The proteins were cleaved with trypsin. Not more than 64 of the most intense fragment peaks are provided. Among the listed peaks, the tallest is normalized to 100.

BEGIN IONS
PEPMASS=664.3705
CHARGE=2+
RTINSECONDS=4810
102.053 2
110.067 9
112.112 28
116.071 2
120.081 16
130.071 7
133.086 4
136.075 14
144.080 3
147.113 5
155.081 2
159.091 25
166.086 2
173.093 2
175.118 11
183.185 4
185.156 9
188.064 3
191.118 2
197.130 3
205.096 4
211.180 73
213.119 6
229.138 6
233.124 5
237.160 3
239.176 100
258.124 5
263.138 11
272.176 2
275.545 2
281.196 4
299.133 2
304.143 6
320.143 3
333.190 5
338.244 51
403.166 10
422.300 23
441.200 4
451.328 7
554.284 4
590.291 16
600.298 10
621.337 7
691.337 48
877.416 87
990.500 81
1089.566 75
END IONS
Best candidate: [+26.0157]-VLVLWTANTER (confidence 0.85)
Modified residues: an acetaldehyde adduct on the N-terminus
Theoretical neutral mass: 1326.7296 Da
Error: -2.4 ppm
Explained intensity: 71%
Precursor neutral mass: 1326.726 Da
Annotated peaks: 155.08 = internal-TA-H2O, 159.09 = W immonium, 173.09 = internal-TA, 175.12 = y1, 211.18 = a2, 239.18 = b2, 338.24 = b3, 451.33 = b4, 590.29 = y5, 691.34 = y6, 877.42 = y7, 990.50 = y8, 1089.57 = y9